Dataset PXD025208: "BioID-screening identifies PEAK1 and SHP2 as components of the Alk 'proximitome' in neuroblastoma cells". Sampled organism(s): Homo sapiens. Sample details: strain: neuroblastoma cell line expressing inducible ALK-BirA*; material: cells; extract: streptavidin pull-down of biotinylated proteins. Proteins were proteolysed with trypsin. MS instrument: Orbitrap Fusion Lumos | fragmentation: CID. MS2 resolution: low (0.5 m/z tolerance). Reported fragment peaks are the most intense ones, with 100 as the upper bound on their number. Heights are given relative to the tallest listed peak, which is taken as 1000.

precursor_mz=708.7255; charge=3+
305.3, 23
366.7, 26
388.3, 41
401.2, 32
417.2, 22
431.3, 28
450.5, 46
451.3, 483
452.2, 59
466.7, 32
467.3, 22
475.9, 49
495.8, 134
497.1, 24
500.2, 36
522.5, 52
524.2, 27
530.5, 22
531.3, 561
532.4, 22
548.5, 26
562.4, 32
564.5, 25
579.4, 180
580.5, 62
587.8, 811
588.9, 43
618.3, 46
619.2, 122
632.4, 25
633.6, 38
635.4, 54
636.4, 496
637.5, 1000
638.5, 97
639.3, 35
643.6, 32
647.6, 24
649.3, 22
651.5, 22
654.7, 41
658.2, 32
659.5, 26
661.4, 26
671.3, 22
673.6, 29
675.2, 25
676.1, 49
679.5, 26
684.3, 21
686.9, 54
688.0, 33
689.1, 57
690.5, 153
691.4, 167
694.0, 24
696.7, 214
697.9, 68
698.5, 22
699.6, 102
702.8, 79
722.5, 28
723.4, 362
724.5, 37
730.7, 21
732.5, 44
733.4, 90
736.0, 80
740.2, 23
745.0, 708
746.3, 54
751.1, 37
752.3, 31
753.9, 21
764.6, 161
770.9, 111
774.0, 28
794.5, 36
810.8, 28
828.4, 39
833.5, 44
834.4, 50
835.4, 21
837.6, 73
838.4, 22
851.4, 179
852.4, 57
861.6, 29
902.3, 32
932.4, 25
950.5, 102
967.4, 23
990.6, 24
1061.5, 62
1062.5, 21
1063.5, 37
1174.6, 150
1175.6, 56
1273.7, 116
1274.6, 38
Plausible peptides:
  [+304.2071]-CPQVEEAIVQSGQK[+304.2071] (confident, 99%)
Calculated monoisotopic mass: 2123.1542 Da
Matched intensity: 66%
Bond coverage: 10 of 13
Protein: Guanine nucleotide-binding protein-like 3 (GNL3, Q9BVP2)
Position in protein: 158-171
Labelled peaks: b9++ = 637.5 | b8++ = 587.8 | b11++ = 745.0 | b7++ = 531.3 | y3 = 636.4 | y1 = 451.3 | y4 = 723.4 | y10++ = 696.7 | y2 = 579.4 | y5 = 851.4 | b12-H2O++ = 764.6 | b8 = 1174.6 | b6++ = 495.8 | b9 = 1273.7 | y6 = 950.5 | b7 = 1061.5 | y2 iso1 = 580.5 | y1 iso1 = 452.2 | y5 iso1 = 852.4 | b8 iso1 = 1175.6 | b4 = 732.5 | b9 iso1 = 1274.6 | y4 iso1 = 724.5 | y2-NH3 = 562.4 | y9++ = 632.4 | b6 = 990.6 | b7 iso1 = 1062.5